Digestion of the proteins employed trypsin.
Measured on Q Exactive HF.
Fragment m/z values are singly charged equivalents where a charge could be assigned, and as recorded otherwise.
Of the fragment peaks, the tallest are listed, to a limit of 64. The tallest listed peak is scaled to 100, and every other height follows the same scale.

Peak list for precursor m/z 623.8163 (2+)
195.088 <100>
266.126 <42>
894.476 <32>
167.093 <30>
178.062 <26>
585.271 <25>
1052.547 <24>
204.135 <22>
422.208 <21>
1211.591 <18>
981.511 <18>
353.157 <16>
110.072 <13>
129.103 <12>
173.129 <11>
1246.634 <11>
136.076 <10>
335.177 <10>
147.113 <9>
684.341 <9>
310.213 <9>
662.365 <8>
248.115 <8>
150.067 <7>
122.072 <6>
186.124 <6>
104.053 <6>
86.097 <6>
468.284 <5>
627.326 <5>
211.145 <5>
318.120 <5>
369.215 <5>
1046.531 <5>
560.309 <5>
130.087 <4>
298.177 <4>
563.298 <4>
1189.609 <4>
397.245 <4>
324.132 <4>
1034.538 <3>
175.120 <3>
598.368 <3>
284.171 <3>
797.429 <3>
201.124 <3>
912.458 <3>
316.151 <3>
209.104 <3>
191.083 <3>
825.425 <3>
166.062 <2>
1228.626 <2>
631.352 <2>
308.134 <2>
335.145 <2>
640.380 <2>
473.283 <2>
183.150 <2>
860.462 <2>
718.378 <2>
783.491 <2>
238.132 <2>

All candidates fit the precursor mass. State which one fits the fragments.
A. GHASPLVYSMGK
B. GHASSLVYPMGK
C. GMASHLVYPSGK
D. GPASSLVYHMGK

GHASPLVYSMGK, listed as A.

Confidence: high, 99%
Matched peaks: 86.10 -> imm L/I, 104.05 -> imm M, 110.07 -> imm H, 129.10 -> y1-H2O, 130.09 -> y1-NH3, 136.08 -> imm Y, 147.11 -> y1, 167.09 -> a2, 183.15 -> internal-PL-CO, 186.12 -> y2-H2O, 195.09 -> b2, 204.14 -> y2, 209.10 -> internal-HA, 211.15 -> internal-PL, 238.13 -> a3, 248.12 -> b3-H2O, 266.13 -> b3, 298.18 -> internal-SPL, 310.21 -> internal-PLV, 335.15 -> b4-H2O, 335.18 -> y3, 353.16 -> b4, 369.22 -> internal-ASPL, 397.25 -> internal-SPLV, 422.21 -> y4, 560.31 -> internal-PLVYS, 563.30 -> b6, 585.27 -> y5, 662.37 -> b7, 684.34 -> y6, 797.43 -> y7, 825.43 -> b8, 894.48 -> y8, 912.46 -> b9, 981.51 -> y9, 1034.54 -> y10-H2O, 1052.55 -> y10, 1189.61 -> y11, 1246.63 -> p